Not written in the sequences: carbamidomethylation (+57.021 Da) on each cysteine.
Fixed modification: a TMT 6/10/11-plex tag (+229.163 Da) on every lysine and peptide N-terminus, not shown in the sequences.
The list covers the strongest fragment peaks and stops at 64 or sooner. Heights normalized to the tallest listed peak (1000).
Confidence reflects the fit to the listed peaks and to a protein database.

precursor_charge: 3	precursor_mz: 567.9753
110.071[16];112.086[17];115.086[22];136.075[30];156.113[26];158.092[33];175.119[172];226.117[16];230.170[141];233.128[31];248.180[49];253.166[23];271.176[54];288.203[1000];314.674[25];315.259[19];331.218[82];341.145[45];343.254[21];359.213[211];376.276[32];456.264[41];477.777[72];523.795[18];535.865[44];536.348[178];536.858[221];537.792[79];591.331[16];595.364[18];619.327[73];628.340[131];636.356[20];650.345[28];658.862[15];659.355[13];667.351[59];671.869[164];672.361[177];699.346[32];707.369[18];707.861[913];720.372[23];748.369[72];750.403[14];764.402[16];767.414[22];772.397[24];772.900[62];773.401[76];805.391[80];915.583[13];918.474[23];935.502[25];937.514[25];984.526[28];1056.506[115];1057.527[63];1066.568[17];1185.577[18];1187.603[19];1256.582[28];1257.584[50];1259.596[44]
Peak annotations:
y1 +R	175.119
y2 +L	288.203
y5 +PQD	628.340
y5^2	314.674
y8^2 +GLR	477.777
y11^2 +PYE	672.361
b1 +E	359.213
b2 +P	456.264
b3 +Y	619.327
b4 +E	748.369
b5 +G	805.391
b6 +L	918.474
b7^2 +R	537.792
b9^2 +PQ	650.345
b10^2 +D	707.861
b11^2 +L	764.402
y1-NH3	158.092
y2-NH3	271.176
y6-NH3	767.414
y8-NH3	937.514
y9-NH3	1066.568
b10-NH3^2	699.346
a1	331.218
a3	591.331
a4	720.372
internal PQ	226.117
internal PQD	341.145
immonium R-NH3	112.086
immonium Y	136.075
cleaved tag	230.170
Best match: EPYEGLRPQDLR
ID confidence: 0.99
Other candidates: none found
Modifications: only the fixed ones; Calculated mass: 1700.9049 Da; Explained intensity: 70%; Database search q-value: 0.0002

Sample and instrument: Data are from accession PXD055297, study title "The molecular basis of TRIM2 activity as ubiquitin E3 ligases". Species listed for the study: Homo sapiens and Mus musculus. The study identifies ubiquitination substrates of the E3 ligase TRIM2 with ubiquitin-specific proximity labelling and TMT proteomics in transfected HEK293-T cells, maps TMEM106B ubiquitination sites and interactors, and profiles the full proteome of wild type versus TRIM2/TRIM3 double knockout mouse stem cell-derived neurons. Cleavage enzyme: trypsin. Ions fragmented via HCD.